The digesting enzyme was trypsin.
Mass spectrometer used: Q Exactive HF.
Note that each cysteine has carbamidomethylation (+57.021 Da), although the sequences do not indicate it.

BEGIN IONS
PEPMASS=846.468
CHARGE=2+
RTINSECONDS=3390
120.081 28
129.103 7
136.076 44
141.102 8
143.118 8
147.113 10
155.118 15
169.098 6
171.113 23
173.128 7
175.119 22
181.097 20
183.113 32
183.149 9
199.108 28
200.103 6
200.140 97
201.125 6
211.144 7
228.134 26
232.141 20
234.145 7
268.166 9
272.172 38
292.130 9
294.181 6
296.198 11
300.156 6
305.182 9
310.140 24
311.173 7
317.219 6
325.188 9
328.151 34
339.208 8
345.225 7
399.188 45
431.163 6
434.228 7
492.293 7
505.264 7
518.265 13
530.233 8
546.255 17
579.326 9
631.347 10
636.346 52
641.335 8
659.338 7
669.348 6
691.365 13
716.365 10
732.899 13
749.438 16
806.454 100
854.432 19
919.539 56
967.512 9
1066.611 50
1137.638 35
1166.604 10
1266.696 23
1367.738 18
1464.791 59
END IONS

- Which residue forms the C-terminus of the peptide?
  Arginine, i.e. R.

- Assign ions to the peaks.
  y1	175.12
y2	232.14
y3	345.23
y4	492.29
y5	579.33
y6	636.35
y7	749.44
y8	806.45
y9	919.54
y10	1066.61
y11	1137.64
y12	1266.70
y13	1367.74
y14	1464.79
y14 2+	732.90
b2	228.13
b3	325.19
a2	200.14
internal-LG-CO	143.12
internal-LG	171.11
internal-PT-H2O	181.10
internal-LP-CO	183.15
internal-PT	199.11
internal-LP	211.14
internal-GSF	292.13
internal-PTE-H2O	310.14
internal-PTE	328.15
internal-PTEA	399.19
internal-PTEAF	546.26
internal-PTEAFL	659.34
immonium F	120.08

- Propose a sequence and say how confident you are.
  NLPTEAFLGIGSFIGR
Estimated probability: 99%
Competing matches: nothing close

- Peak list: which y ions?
  y1, y2, y3, y4, y5, y6, y7, y8, y9, y10, y11, y12, y13 and y14.

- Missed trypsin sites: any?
  The peptide contains none.

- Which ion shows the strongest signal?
  m/z 806.454 is due to y8, that is, the last 8 residues (GIGSFIGR), charge 1+.